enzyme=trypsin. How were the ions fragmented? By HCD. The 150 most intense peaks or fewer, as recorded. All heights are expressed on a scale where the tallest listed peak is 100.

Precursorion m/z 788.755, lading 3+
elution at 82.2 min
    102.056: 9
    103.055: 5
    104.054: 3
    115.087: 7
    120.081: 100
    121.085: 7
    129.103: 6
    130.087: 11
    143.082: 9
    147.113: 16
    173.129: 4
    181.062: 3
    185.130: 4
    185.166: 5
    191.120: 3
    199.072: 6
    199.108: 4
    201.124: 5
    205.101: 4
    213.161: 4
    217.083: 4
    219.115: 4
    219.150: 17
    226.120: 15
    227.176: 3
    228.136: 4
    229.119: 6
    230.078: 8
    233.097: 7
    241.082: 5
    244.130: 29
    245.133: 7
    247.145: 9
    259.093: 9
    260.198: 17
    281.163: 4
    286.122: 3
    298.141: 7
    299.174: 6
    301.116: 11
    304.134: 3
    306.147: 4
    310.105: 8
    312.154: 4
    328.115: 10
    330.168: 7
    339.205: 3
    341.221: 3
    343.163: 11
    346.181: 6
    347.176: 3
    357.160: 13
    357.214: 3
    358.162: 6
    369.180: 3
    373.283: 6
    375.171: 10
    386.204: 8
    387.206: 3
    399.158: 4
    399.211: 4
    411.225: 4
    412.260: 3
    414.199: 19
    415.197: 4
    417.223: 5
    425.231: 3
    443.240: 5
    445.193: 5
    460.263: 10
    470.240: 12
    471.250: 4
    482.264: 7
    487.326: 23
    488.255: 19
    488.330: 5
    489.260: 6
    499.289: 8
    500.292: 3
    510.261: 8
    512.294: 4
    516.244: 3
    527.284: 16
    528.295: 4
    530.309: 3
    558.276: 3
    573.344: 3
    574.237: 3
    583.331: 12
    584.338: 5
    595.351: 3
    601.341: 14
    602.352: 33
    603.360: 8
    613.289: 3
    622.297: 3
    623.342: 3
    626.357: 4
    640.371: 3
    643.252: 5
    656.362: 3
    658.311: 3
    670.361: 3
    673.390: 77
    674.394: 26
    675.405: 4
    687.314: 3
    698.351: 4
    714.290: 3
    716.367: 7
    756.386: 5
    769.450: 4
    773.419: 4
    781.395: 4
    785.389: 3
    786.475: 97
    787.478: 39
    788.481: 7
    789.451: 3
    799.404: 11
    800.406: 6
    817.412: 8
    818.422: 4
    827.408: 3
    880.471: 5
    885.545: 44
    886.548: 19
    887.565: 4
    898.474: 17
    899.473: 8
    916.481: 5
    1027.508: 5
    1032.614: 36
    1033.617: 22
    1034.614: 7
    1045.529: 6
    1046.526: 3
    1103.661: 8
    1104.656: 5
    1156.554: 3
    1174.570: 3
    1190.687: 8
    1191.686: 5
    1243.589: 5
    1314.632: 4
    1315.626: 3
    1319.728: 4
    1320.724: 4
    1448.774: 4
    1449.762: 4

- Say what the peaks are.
  102.056 immonium E
104.054 immonium M
115.087 a2
120.081 immonium F
121.085 immonium F M+1
129.103 y1-H2O
130.087 y1-NH3
143.082 b2
147.113 y1
173.129 internal-TV-CO
185.130 internal-LA
185.166 internal-VL-CO
191.120 internal-AF-CO
199.072 internal-DT-H2O
201.124 internal-TV
205.101 internal-TM-CO
213.161 internal-VL
217.083 internal-DT
219.115 internal-AF
219.150 internal-FV-CO
226.120 b3-H2O
227.176 internal-LL
228.136 internal-NL
229.119 internal-LD
230.078 internal-DN
233.097 internal-TM
241.082 internal-EE-H2O
244.130 b3
245.133 internal-ML
247.145 internal-FV
259.093 internal-EE
260.198 y2
286.122 internal-ATM-H2O
301.116 internal-ADN
304.134 internal-ATM
306.147 internal-SAF
312.154 internal-LDT-H2O
330.168 internal-LDT
341.221 internal-NLL
343.163 internal-DNL
346.181 internal-TML
347.176 a4
357.160 b4-H2O
358.162 internal-VEE
373.283 y3
375.171 b4
414.199 internal-LADN
445.193 internal-DTVE
460.263 a5
487.326 y4
488.255 b5
488.330 y4 M+1
489.260 b5 M+1
573.344 a6
583.331 b6-H2O
584.338 b6-H2O M+1
601.341 b6
602.352 y5
603.360 y5 M+1
656.362 y6-NH3
673.390 y6
674.394 y6 M+1
698.351 b7-H2O
716.367 b7
769.450 y7-NH3
786.475 y7
787.478 y7 M+1
788.481 y7 M+2
799.404 b8-H2O
800.406 b8-H2O M+1
817.412 b8
818.422 b8 M+1
885.545 y8
886.548 y8 M+1
898.474 b9-H2O
899.473 b9-H2O M+1
916.481 b9
1027.508 b10-H2O
1032.614 y9
1033.617 y9 M+1
1034.614 y9 M+2
1045.529 b10
1046.526 b10 M+1
1103.661 y10
1104.656 y10 M+1
1156.554 b11-H2O
1174.570 b11
1190.687 y11
1191.686 y11 M+1
1243.589 b12-H2O
1314.632 b13-H2O
1315.626 b13-H2O M+1
1319.728 y12
1320.724 y12 M+1
1448.774 y13

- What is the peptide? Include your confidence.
  AATMLLDTVEESAFVLADNLLK
Certainty: 0.99
Not ruled out: none

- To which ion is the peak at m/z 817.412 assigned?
  m/z 817.412 is labelled b8, which refers to the first 8 residues (AATMLLDT), charge 1+.

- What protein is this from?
  Adhesion G protein-coupled receptor L3 (Adgrl3, Q80TS3, Mus musculus), residues 733 to 754 (other genes whose proteins hold it: 2).